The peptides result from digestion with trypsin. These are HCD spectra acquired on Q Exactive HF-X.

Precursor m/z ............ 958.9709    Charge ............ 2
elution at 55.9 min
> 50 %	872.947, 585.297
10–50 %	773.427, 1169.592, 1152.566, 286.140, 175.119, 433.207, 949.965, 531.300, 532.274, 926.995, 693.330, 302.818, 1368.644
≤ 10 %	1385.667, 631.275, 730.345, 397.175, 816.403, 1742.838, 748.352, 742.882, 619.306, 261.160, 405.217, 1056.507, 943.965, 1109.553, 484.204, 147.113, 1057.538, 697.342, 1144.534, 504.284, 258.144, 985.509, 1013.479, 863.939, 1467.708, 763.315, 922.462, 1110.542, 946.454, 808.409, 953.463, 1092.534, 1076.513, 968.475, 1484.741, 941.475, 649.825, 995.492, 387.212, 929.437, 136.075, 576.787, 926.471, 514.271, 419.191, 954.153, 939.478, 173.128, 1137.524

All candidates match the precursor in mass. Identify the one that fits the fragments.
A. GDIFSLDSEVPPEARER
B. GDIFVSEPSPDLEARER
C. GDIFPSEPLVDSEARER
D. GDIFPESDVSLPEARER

B (GDIFVSEPSPDLEARER).

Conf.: 99%
Labelled peaks:
ion	m/z
y15++	872.95
y10++	585.30
y6	773.43
y10	1169.59
y10-NH3	1152.57
b3	286.14
y1	175.12
b4	433.21
precursor-H2O++	949.97
y4	531.30
b5	532.27
y12++	693.33
b13-H2O	1368.64
y12	1385.67
b7-H2O	730.35
int. PSPD	397.18
y14++	816.40
b16	1742.84
b7	748.35
y13++	742.88
b6	619.31
int. IF	261.16
a4	405.22
b11	1144.53
a5	504.28
a3	258.14
y8	985.51
y15-H2O++	863.94
y13-NH3	1467.71
y8-NH3	968.48
y13	1484.74
y11++	649.83
y10-NH3++	576.79
b5-H2O	514.27